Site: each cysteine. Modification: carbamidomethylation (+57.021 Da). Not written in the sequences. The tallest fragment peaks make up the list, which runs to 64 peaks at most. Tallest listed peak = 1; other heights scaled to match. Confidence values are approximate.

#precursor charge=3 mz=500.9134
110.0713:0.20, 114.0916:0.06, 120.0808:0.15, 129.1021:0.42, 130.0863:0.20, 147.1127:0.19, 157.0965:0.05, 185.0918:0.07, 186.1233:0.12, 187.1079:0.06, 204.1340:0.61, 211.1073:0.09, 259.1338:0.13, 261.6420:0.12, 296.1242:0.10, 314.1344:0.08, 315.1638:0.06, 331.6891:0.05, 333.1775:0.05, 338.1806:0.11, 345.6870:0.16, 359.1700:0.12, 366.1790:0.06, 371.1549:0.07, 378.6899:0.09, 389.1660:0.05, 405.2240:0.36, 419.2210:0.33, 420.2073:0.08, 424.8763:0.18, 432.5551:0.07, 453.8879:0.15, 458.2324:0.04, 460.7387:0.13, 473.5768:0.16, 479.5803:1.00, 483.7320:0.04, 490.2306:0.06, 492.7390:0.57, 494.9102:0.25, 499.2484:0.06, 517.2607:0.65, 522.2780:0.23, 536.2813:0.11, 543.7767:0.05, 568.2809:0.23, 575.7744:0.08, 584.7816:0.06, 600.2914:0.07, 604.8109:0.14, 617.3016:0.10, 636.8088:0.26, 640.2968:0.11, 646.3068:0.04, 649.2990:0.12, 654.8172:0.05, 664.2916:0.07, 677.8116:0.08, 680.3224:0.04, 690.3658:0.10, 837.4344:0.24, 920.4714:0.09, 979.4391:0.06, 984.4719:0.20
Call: [+27.9949]-LSHRPAFM[+15.9949]PSEGK (85%)
Mods: formylation on the N-terminus and oxidation on M8; Chemical formula: C65H101N19O20S; Measured neutral mass: 1499.718 Da
Assigned peaks:
479.5803	precursor-CH4SO³⁺
517.2607	y5
204.1340	y2
492.7390	b8²⁺
129.1021	y1-H2O
419.2210	b7²⁺
636.8088	y11²⁺
494.9102	precursor-H2O³⁺
837.4344	b7
568.2809	y10²⁺
522.2780	b4
130.0863	y1-NH3
110.0713	imm H
984.4719	b8
147.1127	y1
424.8763	y11³⁺
345.6870	b6²⁺
120.0808	imm F
453.8879	y12³⁺
604.8109	y11-CH4SO²⁺
259.1338	y5²⁺
649.2990	b11²⁺
186.1233	y2-H2O
261.6420	b4²⁺
338.1806	a3
536.2813	y10-CH4SO²⁺
640.2968	b11-H2O²⁺
690.3658	b6
296.1242	int PSE-H2O
920.4714	b8-CH4SO
211.1073	b2-H2O
575.7744	b10-H2O²⁺
420.2073	y4
677.8116	b12²⁺
314.1344	int PSE
371.1549	int PSEG
185.0918	int PS
664.2916	y6
499.2484	y5-H2O
584.7816	b10²⁺
366.1790	b3
490.2306	y9²⁺
114.0916	a1
315.1638	y3-H2O
187.1079	y2-NH3
333.1775	y3
157.0965	int PS-CO
458.2324	y9-CH4SO²⁺
680.3224	y12²⁺
483.7320	b8-H2O²⁺

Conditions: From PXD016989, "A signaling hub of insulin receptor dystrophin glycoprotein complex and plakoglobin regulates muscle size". Sample organism: Mus musculus. Conditions of this sample: extract: anion exchange (Resource Q) protein complex fraction, SDS-PAGE lane in-gel digest. Enzymatic digestion was performed using trypsin. Instrument and fragmentation method: Q Exactive, HCD.